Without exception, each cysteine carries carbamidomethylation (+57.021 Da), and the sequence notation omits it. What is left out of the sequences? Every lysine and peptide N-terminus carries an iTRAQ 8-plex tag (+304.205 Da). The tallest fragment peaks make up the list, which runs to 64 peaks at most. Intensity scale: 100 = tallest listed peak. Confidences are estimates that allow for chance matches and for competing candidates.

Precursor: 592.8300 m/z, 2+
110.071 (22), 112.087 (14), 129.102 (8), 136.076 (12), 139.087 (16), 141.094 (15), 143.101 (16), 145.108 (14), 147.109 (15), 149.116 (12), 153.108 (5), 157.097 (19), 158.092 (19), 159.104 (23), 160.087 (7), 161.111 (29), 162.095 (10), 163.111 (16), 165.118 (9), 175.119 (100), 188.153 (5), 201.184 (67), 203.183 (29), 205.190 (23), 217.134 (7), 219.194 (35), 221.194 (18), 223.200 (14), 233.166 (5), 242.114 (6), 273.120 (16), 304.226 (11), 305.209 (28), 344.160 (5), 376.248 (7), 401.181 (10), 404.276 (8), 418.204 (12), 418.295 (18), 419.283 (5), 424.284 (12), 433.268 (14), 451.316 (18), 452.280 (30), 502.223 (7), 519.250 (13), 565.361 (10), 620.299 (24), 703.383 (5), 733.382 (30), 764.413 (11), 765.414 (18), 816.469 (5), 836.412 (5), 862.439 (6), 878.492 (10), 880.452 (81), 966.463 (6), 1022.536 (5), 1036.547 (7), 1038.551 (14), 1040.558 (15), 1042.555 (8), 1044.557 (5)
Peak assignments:
175.119 y1
418.204 y4
519.250 y5
620.299 y6
733.382 y7
452.280 b1
565.361 b2
158.092 y1-NH3
273.120 y2-NH3
401.181 y4-NH3
502.223 y5-NH3
424.284 a1
112.087 immonium R-NH3
ID: FLTTGADR
Confidence: 0.99
Could also be: n/a
Monoisotopic mass: 1183.6504 Da | Precursor error: -4.2 ppm | Bond coverage: 5 of 7 | Precursor neutral mass: 1183.645 Da | Residues whose order the peaks leave open: G5-D7

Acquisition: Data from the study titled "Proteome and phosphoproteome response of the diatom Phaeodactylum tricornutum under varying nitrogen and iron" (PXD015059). Material from Phaeodactylum tricornutum was analysed. Trypsin digestion, iTRAQ 8-plex labelling, fractionation, IMAC phosphopeptide enrichment for phospho runs, LC-MS/MS on LTQ Orbitrap Velos or Velos Pro. Sample details: material: cells. Proteins were proteolysed with trypsin. Measurements were performed with LTQ Orbitrap Velos as the instrument.